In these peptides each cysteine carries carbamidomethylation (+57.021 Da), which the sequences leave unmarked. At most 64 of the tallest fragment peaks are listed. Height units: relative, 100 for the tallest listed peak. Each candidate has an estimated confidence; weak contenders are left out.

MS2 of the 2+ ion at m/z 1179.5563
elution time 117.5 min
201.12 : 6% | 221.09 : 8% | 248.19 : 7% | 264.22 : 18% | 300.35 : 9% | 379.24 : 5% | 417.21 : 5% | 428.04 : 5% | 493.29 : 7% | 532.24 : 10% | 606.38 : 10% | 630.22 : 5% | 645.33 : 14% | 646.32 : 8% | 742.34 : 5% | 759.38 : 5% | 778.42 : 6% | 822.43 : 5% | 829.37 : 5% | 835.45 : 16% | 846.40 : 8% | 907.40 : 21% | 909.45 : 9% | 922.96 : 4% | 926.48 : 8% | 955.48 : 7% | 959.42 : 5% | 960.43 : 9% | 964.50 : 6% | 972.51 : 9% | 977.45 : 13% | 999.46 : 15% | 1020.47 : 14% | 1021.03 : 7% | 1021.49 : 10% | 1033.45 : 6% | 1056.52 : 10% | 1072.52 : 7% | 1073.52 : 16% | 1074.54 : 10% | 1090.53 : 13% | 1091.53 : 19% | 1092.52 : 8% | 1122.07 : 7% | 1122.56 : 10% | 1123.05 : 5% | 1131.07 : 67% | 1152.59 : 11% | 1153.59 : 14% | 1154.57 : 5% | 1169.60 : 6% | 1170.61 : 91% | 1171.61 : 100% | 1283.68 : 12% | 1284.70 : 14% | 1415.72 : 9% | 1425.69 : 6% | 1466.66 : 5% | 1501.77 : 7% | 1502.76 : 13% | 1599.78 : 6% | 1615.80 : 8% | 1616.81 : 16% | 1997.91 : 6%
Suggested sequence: GYLT[Phospho]DLNSMIPTHGGDINDIK[Label:2H(4)], 99%
Elemental formula: C98H153[2H]4N26O37PS
Calculated monoisotopic mass: 2357.0912 Da
Explained intensity: 51%
Taxon: Homo sapiens
Measured neutral mass: 2357.098 Da
Peak assignments:
201.12 : 6% [unassigned] | 221.09 : 8% [b2] | 248.19 : 7% [unassigned] | 264.22 : 18% [y2] | 300.35 : 9% [unassigned] | 379.24 : 5% [y3] | 417.21 : 5% [b4-98] | 428.04 : 5% [unassigned] | 493.29 : 7% [y4] | 532.24 : 10% [b5-98] | 606.38 : 10% [y5] | 630.22 : 5% [b5] | 645.33 : 14% [b6-98] | 646.32 : 8% [unassigned] | 742.34 : 5% [unassigned] | 759.38 : 5% [b7-98] | 778.42 : 6% [y7] | 822.43 : 5% [unassigned] | 829.37 : 5% [unassigned] | 835.45 : 16% [y8] | 846.40 : 8% [b8-98] | 907.40 : 21% [unassigned] | 909.45 : 9% [unassigned] | 922.96 : 4% [unassigned] | 926.48 : 8% [unassigned] | 955.48 : 7% [y9-17] | 959.42 : 5% [unassigned] | 960.43 : 9% [unassigned] | 964.50 : 6% [unassigned] | 972.51 : 9% [y9] | 977.45 : 13% [b9-98] | 999.46 : 15% [unassigned] | 1020.47 : 14% [unassigned] | 1021.03 : 7% [unassigned] | 1021.49 : 10% [unassigned] | 1033.45 : 6% [unassigned] | 1056.52 : 10% [y10-17] | 1072.52 : 7% [unassigned] | 1073.52 : 16% [unassigned] | 1074.54 : 10% [unassigned] | 1090.53 : 13% [b10-98] | 1091.53 : 19% [unassigned] | 1092.52 : 8% [unassigned] | 1122.07 : 7% [unassigned] | 1122.56 : 10% [unassigned] | 1123.05 : 5% [unassigned] | 1131.07 : 67% [unassigned] | 1152.59 : 11% [y11-18] | 1153.59 : 14% [y11-17] | 1154.57 : 5% [unassigned] | 1169.60 : 6% [unassigned] | 1170.61 : 91% [y11] | 1171.61 : 100% [y11 iso1] | 1283.68 : 12% [y12] | 1284.70 : 14% [unassigned] | 1415.72 : 9% [unassigned] | 1425.69 : 6% [b13-98] | 1466.66 : 5% [unassigned] | 1501.77 : 7% [y14] | 1502.76 : 13% [unassigned] | 1599.78 : 6% [unassigned] | 1615.80 : 8% [y15] | 1616.81 : 16% [unassigned] | 1997.91 : 6% [unassigned]

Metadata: The biological material was derived from Homo sapiens. Recorded for this sample: strain: Jurkat (CD22BBz CAR clone) co-incubated with NALM6; material: cells; time: 15 min co-incubation; extract: phosphopeptides (TiO2 and Fe-NTA enrichment); fraction: high pH fraction 6. The protease used was trypsin. The instrument in this experiment was Q Exactive HF-X; ions were fragmented by HCD.